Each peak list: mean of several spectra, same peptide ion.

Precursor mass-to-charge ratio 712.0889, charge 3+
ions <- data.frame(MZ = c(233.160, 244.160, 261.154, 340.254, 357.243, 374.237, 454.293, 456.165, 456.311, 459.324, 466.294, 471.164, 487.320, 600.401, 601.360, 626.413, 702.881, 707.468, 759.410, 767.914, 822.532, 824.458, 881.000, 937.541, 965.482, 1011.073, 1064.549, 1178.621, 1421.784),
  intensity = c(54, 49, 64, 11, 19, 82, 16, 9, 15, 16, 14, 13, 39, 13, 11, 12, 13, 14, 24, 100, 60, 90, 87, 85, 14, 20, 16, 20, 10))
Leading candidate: LFLLINPEDEKPVAVVIPK (0.99)
Formula: C102H168N22O27; Cleavages seen: 10 of 18
Fragment annotation:
- 767.914: y14^2
- 824.458: y15^2
- 881.000: y16^2
- 937.541: y17^2
- 374.237: b3
- 261.154: b2
- 822.532: y8
- 233.160: a2
- 244.160: y2
- 487.320: b4
- 759.410: y14-17^2
- 1011.073: y18^2
- 357.243: y3
- 459.324: a4
- 454.293: internal LLIN
- 456.311: y4
- 466.294: internal PVAVV
- 600.401: b5
- 471.164: internal PEDE
- 626.413: y6
- 340.254: internal LLI
- 456.165: internal NPED

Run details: The sample was taken from Zea mays. Fragmentation was done with CID.